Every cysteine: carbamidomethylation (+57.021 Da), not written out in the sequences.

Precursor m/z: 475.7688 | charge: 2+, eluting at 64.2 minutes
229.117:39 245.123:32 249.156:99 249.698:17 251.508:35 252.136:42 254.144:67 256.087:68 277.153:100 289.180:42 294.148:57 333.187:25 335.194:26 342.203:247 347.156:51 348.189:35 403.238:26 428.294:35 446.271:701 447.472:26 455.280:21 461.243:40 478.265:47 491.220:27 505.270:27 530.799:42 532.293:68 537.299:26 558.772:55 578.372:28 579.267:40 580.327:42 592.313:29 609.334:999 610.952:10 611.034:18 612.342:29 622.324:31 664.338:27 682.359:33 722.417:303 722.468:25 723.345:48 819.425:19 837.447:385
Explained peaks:
* 333.187 = y3 +ASR
* 446.271 = y4 +L
* 609.334 = y5 +Y
* 722.417 = y6 +I
* 837.447 = y7 +D
* 229.117 = b2 +LD
* 342.203 = b3 +I
* 505.270 = b4 +Y
* 245.123 = y2-NH3
* 592.313 = y5-NH3
* 819.425 = y7-H2O
* 277.153 = int(IY)
* 348.189 = int(YLA)
Suggested sequence: LDIYLASR (prob. 0.99)
Theoretical neutral mass: 949.5233 Da
Error: -0.2 ppm
Matched intensity: 70%
From protein: Porin (SAMN05444388_101124, A0A1M5FVJ1)
Position in protein: 125-132
Precursor neutral mass: 949.523 Da
Residues the ladder does not order: A6-R8

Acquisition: Taxonomy: Flavobacterium johnsoniae. Conditions of this sample: medium: CYE medium. Protease: trypsin. Measured on timsTOF Pro.